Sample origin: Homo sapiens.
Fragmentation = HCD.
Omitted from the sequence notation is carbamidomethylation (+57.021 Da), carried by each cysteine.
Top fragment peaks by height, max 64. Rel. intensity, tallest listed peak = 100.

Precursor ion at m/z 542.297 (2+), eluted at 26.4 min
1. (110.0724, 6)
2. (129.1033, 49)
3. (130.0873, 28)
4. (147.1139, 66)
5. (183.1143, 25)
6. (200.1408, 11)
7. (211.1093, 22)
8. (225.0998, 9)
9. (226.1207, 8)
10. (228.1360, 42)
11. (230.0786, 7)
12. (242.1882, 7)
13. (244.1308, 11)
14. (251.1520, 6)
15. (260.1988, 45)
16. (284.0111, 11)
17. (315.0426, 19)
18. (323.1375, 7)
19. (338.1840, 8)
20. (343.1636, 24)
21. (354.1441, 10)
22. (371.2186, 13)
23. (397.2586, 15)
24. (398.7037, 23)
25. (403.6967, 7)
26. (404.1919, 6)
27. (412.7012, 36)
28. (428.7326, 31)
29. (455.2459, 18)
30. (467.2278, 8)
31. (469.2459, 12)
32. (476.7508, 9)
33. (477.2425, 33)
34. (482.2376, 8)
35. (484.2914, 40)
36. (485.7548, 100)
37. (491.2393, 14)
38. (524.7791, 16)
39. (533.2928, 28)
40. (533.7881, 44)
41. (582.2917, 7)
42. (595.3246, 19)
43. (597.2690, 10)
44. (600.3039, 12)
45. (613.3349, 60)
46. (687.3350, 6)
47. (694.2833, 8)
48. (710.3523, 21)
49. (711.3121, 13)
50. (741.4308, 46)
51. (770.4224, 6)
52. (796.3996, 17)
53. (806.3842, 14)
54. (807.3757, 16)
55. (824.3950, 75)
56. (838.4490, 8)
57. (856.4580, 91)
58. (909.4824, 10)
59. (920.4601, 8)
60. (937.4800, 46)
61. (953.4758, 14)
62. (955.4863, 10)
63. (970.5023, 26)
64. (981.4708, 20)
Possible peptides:
1. LNDKESHIK (prob. 99%)
Mods: none | Theoretical neutral mass: 1082.5720 Da | Share of listed intensity explained: 84% | Species: Homo sapiens | Precursor neutral mass: 1082.579 Da | Residues whose order the peaks leave open: none
Labelled peaks: 147.1139 is y1 +K | 260.1988 is y2 +I | 397.2586 is y3 +H | 484.2914 is y4 +S | 613.3349 is y5 +E | 741.4308 is y6 +K | 371.2186 is y6++ | 856.4580 is y7 +D | 428.7326 is y7++ | 970.5023 is y8 +N | 485.7548 is y8++ | 228.1360 is b2 +LN | 343.1636 is b3 +D | 600.3039 is b5 +KE | 687.3350 is b6 +S | 824.3950 is b7 +H | 412.7012 is b7++ | 937.4800 is b8 +I | 469.2459 is b8++ | 129.1033 is y1-H2O | 130.0873 is y1-NH3 | 242.1882 is y2-H2O | 595.3246 is y5-H2O | 838.4490 is y7-H2O | 953.4758 is y8-NH3 | 476.7508 is y8-H2O++ | 477.2425 is y8-NH3++ | 211.1093 is b2-NH3 | 582.2917 is b5-H2O | 806.3842 is b7-H2O | 807.3757 is b7-NH3 | 403.6967 is b7-H2O++ | 404.1919 is b7-NH3++ | 920.4601 is b8-NH3 | 200.1408 is a2 | 796.3996 is a7 | 909.4824 is a8 | 533.2928 is precursor-H2O++ | 533.7881 is precursor-NH3++ | 225.0998 is internal SH | 230.0786 is internal ND | 244.1308 is internal DK | 251.1520 is internal HI | 338.1840 is internal SHI | 354.1441 is internal ESH | 467.2278 is internal ESHI | 482.2376 is internal KESH | 110.0724 is immonium H